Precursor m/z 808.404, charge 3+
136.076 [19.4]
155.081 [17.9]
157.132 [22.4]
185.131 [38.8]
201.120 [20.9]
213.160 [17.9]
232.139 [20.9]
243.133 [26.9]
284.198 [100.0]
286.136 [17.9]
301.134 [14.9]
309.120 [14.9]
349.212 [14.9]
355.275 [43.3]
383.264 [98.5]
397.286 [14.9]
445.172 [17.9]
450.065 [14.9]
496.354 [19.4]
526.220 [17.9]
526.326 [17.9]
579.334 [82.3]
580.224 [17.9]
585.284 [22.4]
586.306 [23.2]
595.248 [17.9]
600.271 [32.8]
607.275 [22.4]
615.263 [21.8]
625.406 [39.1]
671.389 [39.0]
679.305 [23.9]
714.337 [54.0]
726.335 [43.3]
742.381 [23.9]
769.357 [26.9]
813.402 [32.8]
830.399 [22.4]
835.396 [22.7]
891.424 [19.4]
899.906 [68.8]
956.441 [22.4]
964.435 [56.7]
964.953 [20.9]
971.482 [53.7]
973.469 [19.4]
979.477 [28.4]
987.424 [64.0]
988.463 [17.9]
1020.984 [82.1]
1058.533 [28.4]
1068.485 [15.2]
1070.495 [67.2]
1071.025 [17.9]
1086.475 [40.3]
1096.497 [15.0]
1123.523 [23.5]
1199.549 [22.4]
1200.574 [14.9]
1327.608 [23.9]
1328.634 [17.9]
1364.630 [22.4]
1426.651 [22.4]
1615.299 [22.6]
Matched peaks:
y2 +GR: 232.14
y5 +PHL: 579.33
y6 +C[+305.0682]: 987.42
y7 +V: 1086.48
y8 +I: 1199.55
y9 +Q: 1327.61
y14 2+: 899.91
y15 2+ +E: 964.44
y16 2+ +L: 1020.98
y17 2+ +V: 1070.50
b2 +LA: 185.13
b3 +V: 284.20
b4 +V: 383.26
b5 +L: 496.35
y11-H2O 2+: 769.36
a2: 157.13
int(VL): 213.16
int(LE): 243.13
int(GEV): 286.14
Proposed peptide: LAVVLEGEGEVQIVC[+305.0682]PHLGR (strong)
Modified residues: glutathionylation on C15
Formula: C103H171N29O34S2
Share of listed intensity explained: 46%
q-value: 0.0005
Order not fixed by the main ion series: L1-A2, G7-V11, P16-L18, G19-R20

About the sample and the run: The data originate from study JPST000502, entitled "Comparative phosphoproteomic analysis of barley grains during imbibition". Conditions of this sample: organism: Hordeum vulgare; strain: Golden Promise; material: embryo; extract: phosphopeptide enrichment (HAMMOC, titania). The peptides result from digestion with trypsin. MS instrument: TripleTOF 5600.